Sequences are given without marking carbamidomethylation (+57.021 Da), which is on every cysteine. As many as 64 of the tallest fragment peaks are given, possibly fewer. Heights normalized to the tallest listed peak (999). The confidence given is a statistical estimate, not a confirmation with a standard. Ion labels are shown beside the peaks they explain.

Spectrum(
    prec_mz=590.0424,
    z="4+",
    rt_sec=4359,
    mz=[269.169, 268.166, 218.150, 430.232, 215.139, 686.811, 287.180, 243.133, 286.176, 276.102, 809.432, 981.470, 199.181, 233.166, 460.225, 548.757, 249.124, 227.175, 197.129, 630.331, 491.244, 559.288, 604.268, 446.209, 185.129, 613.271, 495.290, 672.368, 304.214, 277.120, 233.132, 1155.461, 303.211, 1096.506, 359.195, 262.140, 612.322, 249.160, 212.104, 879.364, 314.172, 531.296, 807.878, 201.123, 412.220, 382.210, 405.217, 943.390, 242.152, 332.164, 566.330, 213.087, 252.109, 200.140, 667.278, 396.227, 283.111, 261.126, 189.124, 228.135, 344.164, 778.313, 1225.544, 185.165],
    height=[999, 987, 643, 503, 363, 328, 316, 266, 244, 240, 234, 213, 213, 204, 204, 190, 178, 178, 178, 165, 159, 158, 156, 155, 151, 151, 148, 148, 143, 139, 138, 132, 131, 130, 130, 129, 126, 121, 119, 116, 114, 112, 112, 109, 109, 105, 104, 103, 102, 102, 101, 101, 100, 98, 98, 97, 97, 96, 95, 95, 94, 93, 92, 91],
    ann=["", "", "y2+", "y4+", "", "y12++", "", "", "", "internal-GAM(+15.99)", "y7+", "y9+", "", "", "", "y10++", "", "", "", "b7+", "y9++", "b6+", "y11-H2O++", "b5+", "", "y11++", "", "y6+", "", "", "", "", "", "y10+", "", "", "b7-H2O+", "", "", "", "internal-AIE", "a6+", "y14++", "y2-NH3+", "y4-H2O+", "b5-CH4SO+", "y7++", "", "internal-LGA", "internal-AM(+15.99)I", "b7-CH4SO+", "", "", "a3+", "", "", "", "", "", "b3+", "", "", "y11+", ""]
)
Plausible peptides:
  GLGAM(+15.99)IAIELFEDGDHNKPDAK | secure, 99%
PTMs: oxidation on M5; Elemental formula: C102H161N27O35S; Intensity explained: 42%; Cleavages seen: 13 of 21; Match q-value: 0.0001; Neutral mass: 2356.140 Da

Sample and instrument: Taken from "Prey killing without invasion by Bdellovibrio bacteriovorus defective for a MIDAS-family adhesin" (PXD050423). Proteomics of empty E. coli prey bdelloplasts left after predation by a Bdellovibrio bacteriovorus mutant lacking the MIDAS adhesin gene bd0875. The aim was to show that predator proteins secreted during failed invasion remain in the dead prey. A single enriched sample was analysed. Recorded for this sample: organism: Escherichia coli prey with Bdellovibrio bacteriovorus predator; strain: B. bacteriovorus HD100 Δbd0875 on E. coli S17-1; material: empty bdelloplasts enriched by Percoll gradient; genotype: predator deletion of bd0875 (MIDAS adhesin). Peptides were produced with trypsin as the protease. MS/MS on Q Exactive, fragmentation by HCD.